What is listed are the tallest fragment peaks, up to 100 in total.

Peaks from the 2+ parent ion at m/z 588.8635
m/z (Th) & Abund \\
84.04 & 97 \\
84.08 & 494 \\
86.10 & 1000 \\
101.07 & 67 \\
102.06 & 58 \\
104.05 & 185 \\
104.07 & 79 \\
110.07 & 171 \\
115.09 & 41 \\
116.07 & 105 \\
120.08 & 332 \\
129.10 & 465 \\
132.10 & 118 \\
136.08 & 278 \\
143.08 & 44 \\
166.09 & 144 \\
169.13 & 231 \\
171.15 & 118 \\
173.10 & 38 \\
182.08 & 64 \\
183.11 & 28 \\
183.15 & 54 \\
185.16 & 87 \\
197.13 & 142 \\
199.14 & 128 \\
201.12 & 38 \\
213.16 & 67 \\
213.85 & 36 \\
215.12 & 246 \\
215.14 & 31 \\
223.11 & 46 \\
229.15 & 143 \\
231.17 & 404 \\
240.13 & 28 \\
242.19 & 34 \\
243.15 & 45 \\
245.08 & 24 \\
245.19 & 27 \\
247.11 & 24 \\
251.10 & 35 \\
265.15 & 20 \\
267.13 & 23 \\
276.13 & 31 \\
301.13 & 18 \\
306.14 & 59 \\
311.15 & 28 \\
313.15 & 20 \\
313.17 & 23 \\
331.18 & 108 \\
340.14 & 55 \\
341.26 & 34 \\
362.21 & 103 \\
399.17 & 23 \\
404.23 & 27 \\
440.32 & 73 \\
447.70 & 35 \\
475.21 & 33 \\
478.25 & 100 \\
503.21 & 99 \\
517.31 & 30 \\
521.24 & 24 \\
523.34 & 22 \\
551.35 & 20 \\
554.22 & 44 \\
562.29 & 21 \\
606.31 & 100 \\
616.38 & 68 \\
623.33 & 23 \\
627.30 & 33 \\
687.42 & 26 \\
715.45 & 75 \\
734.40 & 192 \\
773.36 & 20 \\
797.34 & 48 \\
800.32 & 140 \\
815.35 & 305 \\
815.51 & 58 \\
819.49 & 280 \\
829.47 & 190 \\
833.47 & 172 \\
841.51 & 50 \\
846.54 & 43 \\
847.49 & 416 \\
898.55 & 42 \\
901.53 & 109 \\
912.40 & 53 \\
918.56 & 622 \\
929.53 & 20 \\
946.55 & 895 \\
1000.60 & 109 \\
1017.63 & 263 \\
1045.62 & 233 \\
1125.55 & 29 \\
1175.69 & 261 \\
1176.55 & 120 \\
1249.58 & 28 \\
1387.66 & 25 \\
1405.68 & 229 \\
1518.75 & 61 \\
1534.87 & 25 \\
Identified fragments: 84.04 is Q-NH3 immonium, 84.08 is K-NH3 immonium, 86.10 is L/I immonium, 101.07 is Q immonium, 104.05 is M immonium, 120.08 is F immonium, 132.10 is y1, 213.16 is y2-H2O, 231.17 is y2, 313.17 is b3-H2O, 331.18 is b3, 341.26 is internal KIV, 404.23 is internal FQK, 440.32 is internal KIVV, 478.25 is b4, 517.31 is internal FQKI, 523.34 is y9²⁺, 606.31 is b5, 734.40 is b6, 819.49 is a7, 829.47 is b7-H2O, 846.54 is y7, 847.49 is b7, 918.56 is a8, 929.53 is b8-NH3, 946.55 is b8, 1017.63 is a9, 1045.62 is b9
Putative peptide: MKAFQKIVVL, very high, 99%
Modifications: none | Formula: C56H97N13O12S | Monoisotopic mass: 1175.7100 Da | Mass error: +2.0 ppm | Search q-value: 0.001 | Neutral mass: 1175.712 Da

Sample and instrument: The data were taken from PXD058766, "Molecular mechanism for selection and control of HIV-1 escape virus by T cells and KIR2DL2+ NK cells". Species listed for the study: Homo sapiens and Human immunodeficiency virus 1. Recorded for this sample: strain: CD4.221-C*12:02; material: B lymphoblastoid cells; treatment: HIV-1 NL4-3 PolV472A infection; genotype: virus Pol V472A mutant; time: 3 days post infection; extract: HLA class I peptides (W6/32 immunoprecipitation); fraction: odd fraction pool. Digestion: none; peptides measured without protease treatment. These spectra were measured on Q Exactive HF.